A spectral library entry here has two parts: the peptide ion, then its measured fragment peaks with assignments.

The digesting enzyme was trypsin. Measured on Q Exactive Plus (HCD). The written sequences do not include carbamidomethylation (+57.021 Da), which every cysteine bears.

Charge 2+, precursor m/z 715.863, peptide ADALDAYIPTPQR
120.081 100
127.086 13
129.065 11
129.102 80
130.065 14
130.086 25
136.075 85 "imm. Y"
141.065 11
141.102 27
143.117 38
147.112 31
155.081 18
157.097 11
157.133 30
158.092 15 "y1-17"
159.076 16 "a2"
159.091 39
167.081 15
169.096 30
169.132 19
171.112 34
173.128 18
175.118 72 "y1"
183.113 17
183.149 28
185.091 19
185.128 25
185.164 14
186.087 13
186.122 13
187.071 26 "b2"
187.105 11
187.144 13
197.128 21
199.107 10
199.180 20
200.138 13
201.122 24
207.112 10
211.143 20
212.101 14
213.086 16
213.159 9
215.138 27
217.135 11
226.118 19
227.174 11
228.133 18
229.117 13
230.113 10 "a3"
235.108 10
242.149 14
243.130 12
254.148 15
258.108 34 "b3"
282.144 17
300.154 17 "int(DAL)"
325.186 16
383.200 13 "y3-17"
400.229 10 "y3"
580.317 10 "y5-18"
598.329 52 "y5"
711.417 12 "y6"
874.470 15 "y7"
How sure: 0.99

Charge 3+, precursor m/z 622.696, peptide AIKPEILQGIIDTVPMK
120.081 74
127.086 6
129.065 7
129.102 96 "y1-18"
130.065 7
130.086 27 "y1-17"
136.075 37
141.102 7
143.118 29
147.112 41 "y1"
153.101 18
155.081 11
157.133 41 "a2"
158.092 6
159.091 18
169.097 7
169.133 9
171.113 9
173.128 14
175.118 26
183.113 9
183.149 14
185.128 14 "b2"
185.165 9
186.087 7
187.107 6
187.144 9
197.127 13 "b4-17^2+"
199.107 10
199.180 18
200.139 7
201.105 27
201.123 18
211.143 9
215.139 7
217.081 6
217.133 18
219.148 11
226.118 7
227.102 23
227.175 10
229.098 17
229.120 12
229.154 62
233.164 8
242.149 12
245.128 15
247.143 12
254.150 7
275.207 6
278.152 13 "y2"
298.139 6
312.155 9
340.185 23 "int(PEI)"
357.196 7 "y3-18"
375.205 100 "y3"
453.270 10 "int(PEIL)"
468.280 8 "int(IKPE)"
474.274 7 "y4"
575.322 8 "y5"
652.397 19 "b6"
690.349 10 "y6"
803.433 7 "y7"
950.562 6 "b9"
How sure: 0.99

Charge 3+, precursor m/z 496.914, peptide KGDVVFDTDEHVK
120.081 100 "imm. F"
127.086 4
129.066 5
129.102 63 "y1-18"
130.086 25 "y1-17"
133.043 4
136.075 45
141.102 6
143.117 16
145.097 15
147.112 27 "y1"
155.081 7
156.076 5
157.133 40
158.090 6
167.081 11
169.096 7 "b2-17"
169.133 4
171.112 9
173.092 9
173.128 5
175.118 21
183.076 4
183.148 8
184.107 5
185.128 17
185.164 7
186.087 4
186.124 4 "b2"
187.107 14
187.143 9
197.128 4
199.180 5
200.103 4
209.139 4
211.142 4
214.100 4
219.148 8
223.155 3
226.118 9
232.114 4
232.137 4
235.140 5
237.136 5
242.094 5
244.129 4
246.180 5 "y2"
249.098 5
255.145 5
260.105 4
261.155 8
263.101 4
267.108 6
272.124 4 "int(GDV)"
283.139 5 "b3-18"
284.123 4 "b3-17"
301.153 4 "b3"
372.226 4 "a4"
382.133 5 "int(DEH)"
383.190 4 "b4-17"
400.219 7 "b4"
471.292 5 "a5"
499.286 7 "b5"
620.324 6
How sure: 0.99